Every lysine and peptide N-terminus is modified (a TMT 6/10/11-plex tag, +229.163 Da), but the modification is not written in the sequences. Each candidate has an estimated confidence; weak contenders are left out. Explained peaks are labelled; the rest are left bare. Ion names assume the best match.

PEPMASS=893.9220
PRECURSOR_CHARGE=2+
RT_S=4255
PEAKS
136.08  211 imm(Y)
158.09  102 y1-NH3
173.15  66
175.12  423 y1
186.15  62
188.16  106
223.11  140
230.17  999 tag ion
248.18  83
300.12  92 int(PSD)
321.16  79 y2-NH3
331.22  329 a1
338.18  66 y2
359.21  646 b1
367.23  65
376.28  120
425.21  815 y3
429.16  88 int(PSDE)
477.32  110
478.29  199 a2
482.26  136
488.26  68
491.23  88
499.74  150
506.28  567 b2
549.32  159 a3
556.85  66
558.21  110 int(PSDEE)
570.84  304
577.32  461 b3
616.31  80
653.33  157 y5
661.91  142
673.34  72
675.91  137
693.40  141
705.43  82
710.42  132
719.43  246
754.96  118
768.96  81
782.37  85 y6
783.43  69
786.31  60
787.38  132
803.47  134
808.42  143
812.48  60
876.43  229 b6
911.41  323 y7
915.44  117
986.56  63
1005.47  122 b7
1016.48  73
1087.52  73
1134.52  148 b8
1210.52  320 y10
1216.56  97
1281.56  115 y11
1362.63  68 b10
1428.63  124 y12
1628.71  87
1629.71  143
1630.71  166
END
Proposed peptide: EFAPSDEELDSYR 99%
Monoisotopic mass: 1785.8260 Da; Precursor error: +1.9 ppm; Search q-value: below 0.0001; From protein: Sperm-associated antigen 7 (SPAG7, O75391); Taxon: Homo sapiens; Precursor neutral mass: 1785.829 Da

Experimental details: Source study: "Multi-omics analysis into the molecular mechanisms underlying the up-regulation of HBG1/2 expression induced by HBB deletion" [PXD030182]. The sample was obtained from Homo sapiens. Sample conditions: strain: HUDEP2; material: cells; mixed conditions: wild type and HBB knockout. Proteins were proteolysed with trypsin. Acquisition: HCD on LTQ Orbitrap.